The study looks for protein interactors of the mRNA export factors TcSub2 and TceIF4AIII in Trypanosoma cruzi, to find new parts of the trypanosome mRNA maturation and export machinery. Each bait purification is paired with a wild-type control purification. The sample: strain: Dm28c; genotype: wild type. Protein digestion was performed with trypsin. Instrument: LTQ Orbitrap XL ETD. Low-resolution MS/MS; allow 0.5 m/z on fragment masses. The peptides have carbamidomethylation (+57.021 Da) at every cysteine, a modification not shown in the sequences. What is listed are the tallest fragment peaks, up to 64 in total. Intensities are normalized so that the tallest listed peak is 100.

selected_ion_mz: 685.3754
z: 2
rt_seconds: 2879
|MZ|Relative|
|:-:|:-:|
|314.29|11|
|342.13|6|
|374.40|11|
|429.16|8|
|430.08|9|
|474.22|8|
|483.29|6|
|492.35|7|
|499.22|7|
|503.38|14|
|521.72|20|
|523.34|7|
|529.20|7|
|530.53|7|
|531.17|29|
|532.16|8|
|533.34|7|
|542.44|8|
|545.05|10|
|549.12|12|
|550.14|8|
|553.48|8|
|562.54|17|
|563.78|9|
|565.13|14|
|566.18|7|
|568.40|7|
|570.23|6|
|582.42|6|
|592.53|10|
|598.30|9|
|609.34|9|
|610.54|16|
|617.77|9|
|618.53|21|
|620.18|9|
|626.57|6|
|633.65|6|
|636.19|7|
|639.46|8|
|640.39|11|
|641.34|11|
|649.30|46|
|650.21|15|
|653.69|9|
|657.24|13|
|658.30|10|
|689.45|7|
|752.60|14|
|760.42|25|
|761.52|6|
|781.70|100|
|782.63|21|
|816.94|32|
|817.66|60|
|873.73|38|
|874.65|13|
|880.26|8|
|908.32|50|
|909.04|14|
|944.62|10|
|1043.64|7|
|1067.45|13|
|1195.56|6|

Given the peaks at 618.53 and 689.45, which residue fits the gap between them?
Gap 70.92: alanine (A), residue mass 71.04.

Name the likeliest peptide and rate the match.
GGLVVALAADEAQR 99%

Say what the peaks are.
374.40 → y3
503.38 → y4
592.53 → b7-H2O
610.54 → b7
618.53 → y5
657.24 → y13²⁺
689.45 → y6
752.60 → b9
760.42 → y7
761.52 → y7 M+1
873.73 → y8
874.65 → y8 M+1
944.62 → y9
1043.64 → y10
1195.56 → b13

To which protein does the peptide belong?
Mevalonate kinase (TCDM_05528, V5BIH8), residues 161 to 174.

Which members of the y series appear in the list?
y3, y4, y5, y6, y7, y8, y9, y10 and y13.

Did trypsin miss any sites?
None present.

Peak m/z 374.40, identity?
The ion observed at m/z 374.40 is y3. It represents the last 3 residues (AQR), charge 1+.